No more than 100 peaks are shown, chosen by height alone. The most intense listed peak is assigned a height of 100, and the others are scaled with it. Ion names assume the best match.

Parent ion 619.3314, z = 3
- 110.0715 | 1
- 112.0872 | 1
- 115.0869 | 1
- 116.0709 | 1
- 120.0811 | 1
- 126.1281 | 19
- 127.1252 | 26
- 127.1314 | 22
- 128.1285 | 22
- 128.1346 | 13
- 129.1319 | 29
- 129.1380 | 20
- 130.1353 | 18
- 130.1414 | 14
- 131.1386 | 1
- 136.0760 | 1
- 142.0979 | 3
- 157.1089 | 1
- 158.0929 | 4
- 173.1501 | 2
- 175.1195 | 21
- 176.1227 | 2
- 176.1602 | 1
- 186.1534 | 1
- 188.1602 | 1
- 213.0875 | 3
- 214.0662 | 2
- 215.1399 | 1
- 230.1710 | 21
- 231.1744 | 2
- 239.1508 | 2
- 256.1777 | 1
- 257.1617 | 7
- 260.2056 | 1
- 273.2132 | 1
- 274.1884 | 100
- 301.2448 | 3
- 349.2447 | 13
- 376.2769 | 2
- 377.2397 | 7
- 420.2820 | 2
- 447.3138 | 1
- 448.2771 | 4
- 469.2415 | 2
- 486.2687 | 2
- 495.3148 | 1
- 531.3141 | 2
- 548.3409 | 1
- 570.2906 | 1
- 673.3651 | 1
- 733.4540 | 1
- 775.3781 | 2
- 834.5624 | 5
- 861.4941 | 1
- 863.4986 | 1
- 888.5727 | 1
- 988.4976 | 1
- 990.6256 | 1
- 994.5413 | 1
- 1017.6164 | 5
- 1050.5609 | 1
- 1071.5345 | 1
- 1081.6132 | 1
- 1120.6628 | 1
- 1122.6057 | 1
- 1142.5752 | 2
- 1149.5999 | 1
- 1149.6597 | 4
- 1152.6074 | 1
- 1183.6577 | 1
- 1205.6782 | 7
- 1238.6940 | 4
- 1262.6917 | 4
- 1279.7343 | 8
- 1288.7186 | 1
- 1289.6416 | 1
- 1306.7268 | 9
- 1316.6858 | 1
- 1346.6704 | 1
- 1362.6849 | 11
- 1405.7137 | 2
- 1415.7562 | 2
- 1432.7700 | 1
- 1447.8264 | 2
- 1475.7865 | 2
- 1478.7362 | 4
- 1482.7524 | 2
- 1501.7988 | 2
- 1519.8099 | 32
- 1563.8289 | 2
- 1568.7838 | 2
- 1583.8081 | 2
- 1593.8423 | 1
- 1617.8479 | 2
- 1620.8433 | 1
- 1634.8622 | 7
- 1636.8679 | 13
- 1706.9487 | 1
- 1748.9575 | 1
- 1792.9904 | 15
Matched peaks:
y1 +R 175.1195
y2 +V 274.1884
y4 +PD 486.2687
y7 +MGT 775.3781
b1 +[+229.1629]-F 377.2397
b2 +A 448.2771
b5 +M[+15.9949]K[+229.1629]E 1081.6132
y1-H2O 157.1089
y1-NH3 158.0929
y2-H2O 256.1777
y2-NH3 257.1617
y4-NH3 469.2415
y5-NH3 570.2906
y11-CH4SO 1415.7562
b3-CH4SO 531.3141
b4-CH4SO 888.5727
b5-CH4SO 1017.6164
b7-CH4SO 1205.6782
b8-CH4SO 1306.7268
a1 349.2447
a2 420.2820
internal PD 213.0875
R-NH3 immonium 112.0872
F immonium 120.0811
intact tag 230.1710
reporter 126.1281
reporter 127.1252
reporter 127.1314
reporter 128.1285
reporter 128.1346
reporter 129.1319
reporter 129.1380
reporter 130.1353
reporter 130.1414
reporter 131.1386
y1 M+1 176.1227
intact tag M+1 231.1744
Leading candidate: [+229.1629]-FAM[+15.9949]K[+229.1629]EMGTPDVR
Match confidence: high, 90%
Also possible: [+229.1629]-FAMK[+229.1629]EM[+15.9949]GTPDVR [very low, 5%]
The doubt is over which residue is modified.
Chemical formula: C75[13C]8H136N18[15N]2O23S2 | Theoretical neutral mass: 1854.9738 Da | Precursor error: -0.8 ppm | Protein match: Large ribosomal subunit protein eL31 (RPL31, P62899) | Species: Homo sapiens | Measured neutral mass: 1854.972 Da | Order taken from the database: M3-E5, M6-T8, P9-D10

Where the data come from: Species sampled: Homo sapiens. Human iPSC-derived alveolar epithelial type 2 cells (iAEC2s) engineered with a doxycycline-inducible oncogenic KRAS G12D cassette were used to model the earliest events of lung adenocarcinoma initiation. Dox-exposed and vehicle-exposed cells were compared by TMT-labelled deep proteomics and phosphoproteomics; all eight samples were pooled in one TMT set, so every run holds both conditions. Sample details: strain: iPSC line with NKX2-1 GFP and SFTPC tdTomato reporters; material: iPSC-derived alveolar epithelial type 2 cells; genotype: doxycycline-inducible KRAS G12D in AAVS1; extract: whole proteome; tmt mix: doxycycline vs vehicle. Proteins were proteolysed with trypsin. Spectra from Q Exactive HF-X. Fragment m/z values are singly charged equivalents where a charge could be assigned, and as recorded otherwise.